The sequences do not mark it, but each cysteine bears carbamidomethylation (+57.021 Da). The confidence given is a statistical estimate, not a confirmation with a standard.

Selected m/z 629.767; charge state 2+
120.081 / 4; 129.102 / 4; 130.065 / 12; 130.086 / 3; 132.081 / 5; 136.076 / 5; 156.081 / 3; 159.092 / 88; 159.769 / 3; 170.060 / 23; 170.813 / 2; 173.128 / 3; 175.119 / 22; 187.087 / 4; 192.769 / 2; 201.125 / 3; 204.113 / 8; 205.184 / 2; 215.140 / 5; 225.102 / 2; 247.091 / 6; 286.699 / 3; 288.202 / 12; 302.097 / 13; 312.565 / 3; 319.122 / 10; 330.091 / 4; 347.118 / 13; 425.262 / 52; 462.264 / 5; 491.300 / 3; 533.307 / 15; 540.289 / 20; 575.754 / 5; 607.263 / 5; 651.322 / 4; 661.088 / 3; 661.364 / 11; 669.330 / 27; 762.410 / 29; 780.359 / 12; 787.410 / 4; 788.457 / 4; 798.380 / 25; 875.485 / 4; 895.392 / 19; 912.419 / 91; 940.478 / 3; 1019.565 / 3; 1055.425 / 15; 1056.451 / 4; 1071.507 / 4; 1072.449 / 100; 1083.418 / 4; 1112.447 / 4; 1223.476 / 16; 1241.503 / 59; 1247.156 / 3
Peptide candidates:
* WCNEEDHLR - secure, 99%
Bond coverage: 8 of 8 | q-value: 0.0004 | Termini: one end was not made by the enzyme | Order taken from the database: none
Explained peaks:
y1	175.119
y2	288.202
y3	425.262
y4	540.289
y5	669.330
y6	798.380
y7	912.419
y8	1072.449
b2	347.118
y5-H2O	651.322
y6-H2O	780.359
y7-NH3	895.392
y8-NH3	1055.425
a2	319.122
W immonium	159.092

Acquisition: The study's record names Spodoptera frugiperda and Trichoplusia ni. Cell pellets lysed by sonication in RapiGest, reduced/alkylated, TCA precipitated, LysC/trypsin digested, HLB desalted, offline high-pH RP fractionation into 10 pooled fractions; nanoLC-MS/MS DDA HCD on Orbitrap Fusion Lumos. Recorded for this sample: strain: High Five; material: cells; extract: tryptic peptides, high pH reversed-phase prefractionated; method: MaxQuant Andromeda peak list, HCD FTMS. Digested with trypsin. Multiply charged fragments may be listed at their singly charged m/z, since the data were charge-deconvoluted.